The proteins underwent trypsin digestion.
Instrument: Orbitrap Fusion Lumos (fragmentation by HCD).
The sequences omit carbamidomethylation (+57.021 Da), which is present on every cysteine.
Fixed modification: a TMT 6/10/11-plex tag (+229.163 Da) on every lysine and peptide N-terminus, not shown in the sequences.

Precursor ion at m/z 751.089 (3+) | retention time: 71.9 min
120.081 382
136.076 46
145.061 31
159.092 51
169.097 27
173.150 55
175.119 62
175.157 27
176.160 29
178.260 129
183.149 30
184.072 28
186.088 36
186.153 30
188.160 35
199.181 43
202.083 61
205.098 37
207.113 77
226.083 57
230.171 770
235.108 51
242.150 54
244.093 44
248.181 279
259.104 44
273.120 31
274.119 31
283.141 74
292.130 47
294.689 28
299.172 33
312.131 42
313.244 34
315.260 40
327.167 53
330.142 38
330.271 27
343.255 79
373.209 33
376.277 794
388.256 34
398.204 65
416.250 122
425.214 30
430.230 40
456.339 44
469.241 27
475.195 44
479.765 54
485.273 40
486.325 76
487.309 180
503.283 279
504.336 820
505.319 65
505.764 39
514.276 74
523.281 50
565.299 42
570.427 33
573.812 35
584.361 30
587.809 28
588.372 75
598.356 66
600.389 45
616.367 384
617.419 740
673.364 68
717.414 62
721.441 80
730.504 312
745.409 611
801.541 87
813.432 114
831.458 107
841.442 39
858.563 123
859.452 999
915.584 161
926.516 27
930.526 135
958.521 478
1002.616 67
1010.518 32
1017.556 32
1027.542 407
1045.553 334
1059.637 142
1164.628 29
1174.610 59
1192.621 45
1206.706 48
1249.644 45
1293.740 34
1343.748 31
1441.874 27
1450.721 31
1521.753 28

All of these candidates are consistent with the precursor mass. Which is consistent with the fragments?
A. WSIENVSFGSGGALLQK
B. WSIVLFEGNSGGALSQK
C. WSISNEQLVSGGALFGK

A - WSIENVSFGSGGALLQK. A count of matched b and y ions gives 22 for A, 5 for B and 4 for C.

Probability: 0.99
Peak assignments: immonium F 120.081; internal GS 145.061; immonium W 159.092; internal GSG-H2O 184.072; internal GGA 186.088; internal GSG 202.083; internal FG 205.098; internal SF-CO 207.113; internal EN-H2O 226.083; whole tag 230.171; internal SF 235.108; internal LQ 242.150; internal EN 244.093; internal GSGG 259.104; internal SGGA 273.120; internal SFG-H2O 274.119; internal SFG 292.130; internal GGAL 299.172; y1 376.277; a1 388.256; b1 416.250; b2-H2O 485.273; y2-H2O 486.325; y2-NH3 487.309; b2 503.283; y2 504.336; a3 588.372; b3-H2O 598.356; y3-NH3 600.389; b3 616.367; y3 617.419; a4 717.414; y4 730.504; b4 745.409; y5 801.541; a5 831.458; b5-H2O 841.442; y6 858.563; b5 859.452; y7 915.584; a6 930.526; b6 958.521; y8 1002.616; a7 1017.556; b7-H2O 1027.542; b7 1045.553; y9 1059.637; a8 1164.628; b8-H2O 1174.610; b8 1192.621; y10 1206.706; b9 1249.644; y11 1293.740; b12 1450.721; b13 1521.753